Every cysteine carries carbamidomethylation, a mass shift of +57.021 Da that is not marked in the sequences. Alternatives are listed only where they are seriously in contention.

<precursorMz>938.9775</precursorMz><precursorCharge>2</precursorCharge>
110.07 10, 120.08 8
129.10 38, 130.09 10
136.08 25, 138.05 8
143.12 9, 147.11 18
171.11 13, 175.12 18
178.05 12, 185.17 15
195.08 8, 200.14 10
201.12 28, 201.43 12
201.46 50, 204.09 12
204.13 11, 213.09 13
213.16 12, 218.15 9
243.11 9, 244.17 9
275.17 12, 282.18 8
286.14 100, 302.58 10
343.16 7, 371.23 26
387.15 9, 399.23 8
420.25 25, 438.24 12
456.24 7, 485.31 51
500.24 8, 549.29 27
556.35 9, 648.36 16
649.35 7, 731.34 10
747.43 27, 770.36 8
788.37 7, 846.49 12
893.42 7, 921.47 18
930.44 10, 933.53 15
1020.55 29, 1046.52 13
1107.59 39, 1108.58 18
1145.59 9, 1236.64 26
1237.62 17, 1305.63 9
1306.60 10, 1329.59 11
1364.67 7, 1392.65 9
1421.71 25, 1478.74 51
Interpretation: VADIGGQESSSVVVETTAK, 99%
Mods: none
Backbone bonds with an ion: 16 of 18
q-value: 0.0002
Species: Tenebrio molitor
What each peak is: 129.10 y1-H2O; 130.09 y1-NH3; 143.12 a2; 147.11 y1; 171.11 b2; 200.14 y2-H2O; 201.12 y2-NH3; 218.15 y2; 243.11 internal GGQ; 286.14 b3; 343.16 internal DIGG; 371.23 a4; 399.23 b4; 420.25 y4; 438.24 b5-H2O; 456.24 b5; 549.29 y5; 648.36 y6; 731.34 y15-NH3++; 747.43 y7; 770.36 b8; 846.49 y8; 933.53 y9; 1020.55 y10; 1107.59 y11; 1236.64 y12; 1364.67 y13; 1421.71 y14; 1478.74 y15

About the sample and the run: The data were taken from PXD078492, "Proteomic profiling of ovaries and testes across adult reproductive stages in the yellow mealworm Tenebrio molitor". Source organism: Tenebrio molitor. Sample details: material: ovary; time: 1 days post-eclosion. Enzyme: trypsin. Spectra were recorded on Q Exactive HF using HCD fragmentation.